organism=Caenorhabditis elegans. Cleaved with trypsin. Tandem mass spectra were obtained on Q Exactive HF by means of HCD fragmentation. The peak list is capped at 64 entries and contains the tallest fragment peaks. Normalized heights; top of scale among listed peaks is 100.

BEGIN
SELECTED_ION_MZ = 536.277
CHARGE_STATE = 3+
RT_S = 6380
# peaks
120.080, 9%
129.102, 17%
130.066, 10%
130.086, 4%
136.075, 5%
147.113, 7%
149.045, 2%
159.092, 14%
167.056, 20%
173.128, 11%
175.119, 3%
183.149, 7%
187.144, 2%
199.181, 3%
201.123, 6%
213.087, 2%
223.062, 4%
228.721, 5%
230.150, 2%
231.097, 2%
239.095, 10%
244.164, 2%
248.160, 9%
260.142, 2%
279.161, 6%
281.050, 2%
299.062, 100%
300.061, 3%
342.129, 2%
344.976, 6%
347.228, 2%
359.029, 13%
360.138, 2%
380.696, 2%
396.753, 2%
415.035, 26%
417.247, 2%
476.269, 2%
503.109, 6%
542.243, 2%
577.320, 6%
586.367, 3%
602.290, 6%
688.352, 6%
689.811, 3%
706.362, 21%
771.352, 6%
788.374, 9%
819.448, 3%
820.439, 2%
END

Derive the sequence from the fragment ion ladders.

A neutral mass of 1605.809 Da follows from the precursor at m/z 536.277 with charge 3+.

Here is the y series, read from the C-terminus and starting from water plus a proton (19.018):
y1 147.113: +128.095 = K
y2 248.160: +101.047 = T
y3 347.228: +99.068 = V
y4 476.269: +129.041 = E
y5 577.320: +101.051 = T
y6 706.362: +129.042 = E
y7 819.448: +113.086 = L/I
Subtract the last y ion from the whole peptide (MH+): 787.37 = unidentified residues

Series: b; read from: N-terminus; start: a proton (1.007):
b2 260.142: +259.135 = possibly K + M
b 602.290: +342.148 = unidentified residues
b 788.374: +186.084 = W

Combined: [259.135 Da][342.148 Da]WLETEVTK. These steps give only the mass of each gap. L = Leu or Ile.

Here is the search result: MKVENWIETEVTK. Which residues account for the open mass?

- MK: calculated 259.135, observed 259.135
- VEN: calculated 342.154, observed 342.148
Whole peptide: calculated 1605.807 Da, measured 1605.809.

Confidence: 0.99
Fragment assignments: 129.102 y1-H2O+; 130.086 y1-NH3+; 147.113 y1+; 159.092 imm(W); 230.150 y2-H2O+; 248.160 y2+; 260.142 b2+; 342.129 int. ETE-H2O; 347.228 y3+; 360.138 int. ETE; 476.269 y4+; 577.320 y5+; 602.290 b5+; 688.352 y6-H2O+; 706.362 y6+; 771.352 b6-NH3+; 788.374 b6+; 819.448 y7+